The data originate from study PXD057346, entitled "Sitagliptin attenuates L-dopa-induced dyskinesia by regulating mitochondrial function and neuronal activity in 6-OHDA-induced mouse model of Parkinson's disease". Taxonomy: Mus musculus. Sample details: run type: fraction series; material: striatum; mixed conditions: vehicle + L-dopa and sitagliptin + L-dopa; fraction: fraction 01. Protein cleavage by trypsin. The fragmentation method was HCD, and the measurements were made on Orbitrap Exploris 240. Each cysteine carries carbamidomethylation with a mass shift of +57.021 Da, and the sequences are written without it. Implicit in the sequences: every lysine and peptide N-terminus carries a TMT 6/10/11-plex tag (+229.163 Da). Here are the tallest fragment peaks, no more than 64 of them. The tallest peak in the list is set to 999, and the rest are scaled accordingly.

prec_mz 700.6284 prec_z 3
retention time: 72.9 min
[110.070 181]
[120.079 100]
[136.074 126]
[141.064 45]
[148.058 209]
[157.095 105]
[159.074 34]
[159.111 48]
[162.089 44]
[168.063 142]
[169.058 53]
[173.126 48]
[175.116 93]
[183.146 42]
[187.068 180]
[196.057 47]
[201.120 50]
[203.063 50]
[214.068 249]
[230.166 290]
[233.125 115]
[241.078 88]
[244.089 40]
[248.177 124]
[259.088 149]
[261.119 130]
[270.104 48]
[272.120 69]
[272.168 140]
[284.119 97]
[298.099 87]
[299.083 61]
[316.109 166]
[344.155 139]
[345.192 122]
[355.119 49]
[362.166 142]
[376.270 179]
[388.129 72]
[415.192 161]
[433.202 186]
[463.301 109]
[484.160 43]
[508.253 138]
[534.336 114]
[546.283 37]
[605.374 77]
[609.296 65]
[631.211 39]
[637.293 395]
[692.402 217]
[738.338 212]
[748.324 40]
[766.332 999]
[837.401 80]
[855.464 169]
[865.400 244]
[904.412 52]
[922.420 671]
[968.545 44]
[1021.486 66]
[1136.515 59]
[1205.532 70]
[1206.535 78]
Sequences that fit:
- DYEEVGVDSVEGEGEEE: firm, 99%
Monoisotopic mass: 2098.8905 Da; Precursor error: -12.9 ppm; Matched intensity: 58%; Cleavage: one end was not made by the enzyme; Order not shown by the fragments: S9-E16
Assigned peaks:
148.058 y_1
345.192 b_1
508.253 b_2
637.293 b_3
766.332 b_4
865.400 b_5
922.420 b_6
1021.486 b_7
1136.515 b_8
259.088 y_2-H2O
388.129 y_3-H2O
631.211 y_6-H2O
748.324 b_4-H2O
904.412 b_6-H2O
1205.532 b_9-H2O
609.296 a_3
738.338 a_4
837.401 a_5
157.095 VG internal
159.074 EG-CO internal
169.058 EG-H2O internal
187.068 EG internal
203.063 DS internal
244.089 GEG internal
272.120 GVD internal
298.099 EGE-H2O internal
316.109 EGE internal
136.074 imm(Y)
230.166 tag ion
1206.535 b_9-H2O iso1